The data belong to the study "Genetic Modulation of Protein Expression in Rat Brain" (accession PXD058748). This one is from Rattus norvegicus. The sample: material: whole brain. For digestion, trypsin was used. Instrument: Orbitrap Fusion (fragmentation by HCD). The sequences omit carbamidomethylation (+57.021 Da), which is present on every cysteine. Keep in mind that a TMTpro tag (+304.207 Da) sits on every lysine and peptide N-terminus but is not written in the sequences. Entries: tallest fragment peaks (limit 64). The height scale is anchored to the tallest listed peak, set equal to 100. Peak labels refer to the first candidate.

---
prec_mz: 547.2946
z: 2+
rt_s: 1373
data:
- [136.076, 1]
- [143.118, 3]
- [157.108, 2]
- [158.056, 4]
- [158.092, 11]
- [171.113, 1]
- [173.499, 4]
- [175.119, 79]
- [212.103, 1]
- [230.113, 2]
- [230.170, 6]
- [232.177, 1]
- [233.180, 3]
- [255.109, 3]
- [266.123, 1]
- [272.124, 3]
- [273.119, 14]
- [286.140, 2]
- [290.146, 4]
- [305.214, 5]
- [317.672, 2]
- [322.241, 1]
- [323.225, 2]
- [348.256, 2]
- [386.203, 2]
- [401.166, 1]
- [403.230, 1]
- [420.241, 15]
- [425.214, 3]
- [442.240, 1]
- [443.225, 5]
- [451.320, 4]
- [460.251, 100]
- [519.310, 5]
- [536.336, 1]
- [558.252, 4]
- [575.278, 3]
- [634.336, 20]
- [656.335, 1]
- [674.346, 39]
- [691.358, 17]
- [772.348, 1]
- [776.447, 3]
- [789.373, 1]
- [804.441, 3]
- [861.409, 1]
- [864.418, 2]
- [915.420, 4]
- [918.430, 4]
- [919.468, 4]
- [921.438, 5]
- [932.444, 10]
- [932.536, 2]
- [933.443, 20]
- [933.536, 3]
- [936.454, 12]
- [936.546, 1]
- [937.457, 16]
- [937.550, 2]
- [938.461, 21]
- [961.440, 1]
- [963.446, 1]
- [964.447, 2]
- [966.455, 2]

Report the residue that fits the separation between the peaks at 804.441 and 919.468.
A gap of 115.027 fits aspartate (D), residue mass 115.027.

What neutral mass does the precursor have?
1092.575 Da [(m/z − 1.00728) × 2].

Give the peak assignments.
143.118: GL-CO internal
157.108: y(1)-H2O
158.092: y(1)-NH3
171.113: GL internal
175.119: y(1)
272.124: VDG internal
273.119: y(2)-NH3
286.140: DGL internal
290.146: y(2)
305.214: whole tag
386.203: y(3)-NH3
401.166: DGLD internal
403.230: y(3)
420.241: b(1)
442.240: y(4)-H2O
443.225: y(4)-NH3
460.251: y(4)
519.310: b(2)
558.252: y(5)-NH3
575.278: y(5)
634.336: b(3)
656.335: y(6)-H2O
674.346: y(6)
691.358: b(4)
776.447: a(5)
804.441: b(5)
919.468: b(6)

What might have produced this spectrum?
DVDGLDR (99%)

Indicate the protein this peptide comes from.
Catenin alpha-1 (Ctnna1, Q5U302), residues 550 to 556.

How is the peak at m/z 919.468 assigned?
What appears at m/z 919.468 is b(6), namely the first 6 residues (DVDGLD), charge 1+.

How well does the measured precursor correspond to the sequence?
m/z (calc) = 547.2941; error = +1.0 ppm.

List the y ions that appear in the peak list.
y1, y2, y3, y4, y5 and y6.